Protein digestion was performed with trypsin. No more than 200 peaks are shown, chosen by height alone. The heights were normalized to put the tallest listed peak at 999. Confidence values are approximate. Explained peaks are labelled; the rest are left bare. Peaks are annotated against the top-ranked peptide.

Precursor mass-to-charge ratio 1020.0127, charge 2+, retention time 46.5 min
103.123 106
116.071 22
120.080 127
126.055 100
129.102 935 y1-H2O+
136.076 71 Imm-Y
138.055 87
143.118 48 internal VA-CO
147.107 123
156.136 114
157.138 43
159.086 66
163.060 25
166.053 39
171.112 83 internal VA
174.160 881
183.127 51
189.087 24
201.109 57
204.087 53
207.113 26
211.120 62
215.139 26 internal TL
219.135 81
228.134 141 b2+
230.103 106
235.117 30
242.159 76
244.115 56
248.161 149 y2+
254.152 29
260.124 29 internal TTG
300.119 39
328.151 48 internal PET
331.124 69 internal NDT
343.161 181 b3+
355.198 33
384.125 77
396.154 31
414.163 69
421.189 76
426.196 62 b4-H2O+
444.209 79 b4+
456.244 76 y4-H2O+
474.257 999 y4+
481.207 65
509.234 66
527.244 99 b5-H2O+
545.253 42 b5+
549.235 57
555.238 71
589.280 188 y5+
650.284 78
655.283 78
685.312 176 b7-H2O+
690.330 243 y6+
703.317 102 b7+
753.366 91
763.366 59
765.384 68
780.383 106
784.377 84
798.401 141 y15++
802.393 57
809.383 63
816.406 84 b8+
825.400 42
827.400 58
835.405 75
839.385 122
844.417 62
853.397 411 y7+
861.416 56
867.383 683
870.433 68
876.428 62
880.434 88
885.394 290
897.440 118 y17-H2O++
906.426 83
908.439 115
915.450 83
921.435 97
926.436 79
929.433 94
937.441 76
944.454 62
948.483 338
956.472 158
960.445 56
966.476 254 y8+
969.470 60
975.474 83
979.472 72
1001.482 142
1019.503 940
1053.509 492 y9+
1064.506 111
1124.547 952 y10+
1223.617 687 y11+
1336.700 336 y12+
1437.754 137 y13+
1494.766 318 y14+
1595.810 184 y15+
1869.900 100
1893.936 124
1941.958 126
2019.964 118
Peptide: INDTTGTLVASLYTDPETK [0.99]
Modifications: none
Chemical formula: C88H143N21O34
Explained intensity: 49%
Observed mass: 2038.011 Da
Cleavage: one end was not made by the enzyme